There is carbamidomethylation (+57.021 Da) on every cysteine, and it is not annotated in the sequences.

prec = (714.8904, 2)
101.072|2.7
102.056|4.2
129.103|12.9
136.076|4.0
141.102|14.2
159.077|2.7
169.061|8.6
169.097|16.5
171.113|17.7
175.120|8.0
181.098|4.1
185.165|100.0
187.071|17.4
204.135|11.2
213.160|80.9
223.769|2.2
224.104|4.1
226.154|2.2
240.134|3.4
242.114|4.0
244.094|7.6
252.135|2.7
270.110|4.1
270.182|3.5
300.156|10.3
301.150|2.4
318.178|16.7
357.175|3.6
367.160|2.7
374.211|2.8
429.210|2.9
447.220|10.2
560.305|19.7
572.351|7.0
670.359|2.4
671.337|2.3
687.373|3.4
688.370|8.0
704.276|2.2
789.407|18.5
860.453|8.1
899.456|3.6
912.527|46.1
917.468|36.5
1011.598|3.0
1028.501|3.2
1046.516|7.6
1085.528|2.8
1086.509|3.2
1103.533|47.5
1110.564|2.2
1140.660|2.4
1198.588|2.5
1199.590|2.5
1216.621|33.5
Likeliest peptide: LVLGEGATQLENGK
Match confidence: 0.99
Modifications: none
Monoisotopic mass: 1427.7620 Da
Intensity explained: 78%
From protein: Fibronectin type III (MLI01_16140, A0A4Y4B7G3)
Position in protein: 1115-1128
Stretches of unproven order: L1-V2, G13-K14
Matched peaks:
m/z 204.135: y2
m/z 318.178: y3
m/z 447.220: y4
m/z 560.305: y5
m/z 688.370: y6
m/z 789.407: y7
m/z 860.453: y8
m/z 917.468: y9
m/z 1046.516: y10
m/z 1103.533: y11
m/z 1216.621: y12
m/z 213.160: b2
m/z 129.103: y1-H2O
m/z 301.150: y3-NH3
m/z 429.210: y4-H2O
m/z 670.359: y6-H2O
m/z 671.337: y6-NH3
m/z 899.456: y9-H2O
m/z 1028.501: y10-H2O
m/z 1085.528: y11-H2O
m/z 1086.509: y11-NH3
m/z 1199.590: y12-NH3
m/z 185.165: a2
m/z 159.077: GE-CO internal
m/z 169.061: GE-H2O internal
m/z 171.113: LG internal
m/z 187.071: GE internal
m/z 244.094: EN internal
m/z 270.182: VLG internal
m/z 300.156: LGE internal
m/z 357.175: LEN internal
m/z 101.072: Imm-Q
m/z 102.056: Imm-E

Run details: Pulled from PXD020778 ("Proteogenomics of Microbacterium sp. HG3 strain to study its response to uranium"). Sample species: Microbacterium sp. Conditions of this sample: strain: HG3. For digestion, trypsin was used. Analysis was carried out on Q Exactive HF.